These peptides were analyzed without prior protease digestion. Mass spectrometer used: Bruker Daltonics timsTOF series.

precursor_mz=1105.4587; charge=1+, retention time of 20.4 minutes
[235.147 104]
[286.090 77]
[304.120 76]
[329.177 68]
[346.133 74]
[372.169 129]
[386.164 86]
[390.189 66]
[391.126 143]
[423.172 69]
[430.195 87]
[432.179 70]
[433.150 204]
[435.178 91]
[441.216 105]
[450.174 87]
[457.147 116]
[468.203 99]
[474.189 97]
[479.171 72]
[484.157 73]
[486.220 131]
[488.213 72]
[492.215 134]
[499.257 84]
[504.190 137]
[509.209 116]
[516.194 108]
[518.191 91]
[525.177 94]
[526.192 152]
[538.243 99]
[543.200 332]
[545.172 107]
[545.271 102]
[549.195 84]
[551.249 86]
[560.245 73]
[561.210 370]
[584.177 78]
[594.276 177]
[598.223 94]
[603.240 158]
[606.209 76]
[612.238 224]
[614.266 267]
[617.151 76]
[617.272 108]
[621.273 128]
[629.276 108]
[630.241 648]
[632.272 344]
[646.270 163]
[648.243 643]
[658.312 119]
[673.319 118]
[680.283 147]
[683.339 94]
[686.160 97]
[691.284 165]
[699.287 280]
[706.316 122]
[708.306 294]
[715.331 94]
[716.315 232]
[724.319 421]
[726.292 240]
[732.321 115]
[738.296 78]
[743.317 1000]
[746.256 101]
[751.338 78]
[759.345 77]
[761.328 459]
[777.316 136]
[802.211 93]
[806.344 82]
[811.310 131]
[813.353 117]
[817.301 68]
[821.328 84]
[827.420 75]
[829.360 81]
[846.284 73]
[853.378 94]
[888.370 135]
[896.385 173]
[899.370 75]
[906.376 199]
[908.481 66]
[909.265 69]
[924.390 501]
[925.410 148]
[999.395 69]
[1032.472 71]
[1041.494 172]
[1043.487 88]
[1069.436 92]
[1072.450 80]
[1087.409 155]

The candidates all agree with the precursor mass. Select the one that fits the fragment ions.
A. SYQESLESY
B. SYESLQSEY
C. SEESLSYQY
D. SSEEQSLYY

Answer: D, SSEEQSLYY. For the b and y ions, the match counts are 2 for A, 2 for B, 5 for C and 8 for D.

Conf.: 99%
Fragment matches:
b3 304.120
internal-QSL 329.177
b4 433.150
b5-H2O 543.200
y4 545.271
b5 561.210
b6-H2O 630.241
b6 648.243
y5 673.319
b7-H2O 743.317
b7 761.328
a8 896.385
b8-H2O 906.376
b8 924.390